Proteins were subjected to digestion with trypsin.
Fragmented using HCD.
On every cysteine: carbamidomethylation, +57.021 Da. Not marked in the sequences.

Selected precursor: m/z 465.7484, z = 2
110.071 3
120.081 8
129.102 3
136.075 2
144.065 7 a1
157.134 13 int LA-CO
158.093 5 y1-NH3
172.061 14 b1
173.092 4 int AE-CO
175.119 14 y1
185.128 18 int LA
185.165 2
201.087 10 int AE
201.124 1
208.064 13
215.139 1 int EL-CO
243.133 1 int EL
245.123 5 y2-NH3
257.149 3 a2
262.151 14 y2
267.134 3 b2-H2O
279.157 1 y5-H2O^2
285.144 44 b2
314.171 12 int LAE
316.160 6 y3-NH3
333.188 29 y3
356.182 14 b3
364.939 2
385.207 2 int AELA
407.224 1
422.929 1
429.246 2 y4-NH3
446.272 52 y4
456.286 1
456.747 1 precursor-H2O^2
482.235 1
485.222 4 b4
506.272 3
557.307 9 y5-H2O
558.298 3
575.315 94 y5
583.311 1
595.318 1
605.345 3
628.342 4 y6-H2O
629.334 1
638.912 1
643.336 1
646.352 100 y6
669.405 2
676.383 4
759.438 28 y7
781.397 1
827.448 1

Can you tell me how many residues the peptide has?
8 amino acid residues.

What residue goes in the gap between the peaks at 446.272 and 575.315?
Here the gap is 129.043, a match for glutamate (E) with its residue mass of 129.043.

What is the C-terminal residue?
R (arginine).

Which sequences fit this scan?
* [Acetyl]-ELAELASR, 0.99

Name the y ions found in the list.
y1, y2, y3, y4, y5, y6 and y7.

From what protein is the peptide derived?
G protein-activated inward rectifier potassium channel 2 (KCNJ6, P48051), residues 369 to 376.

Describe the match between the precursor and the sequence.
Calc. m/z 465.7482, error +0.5 ppm.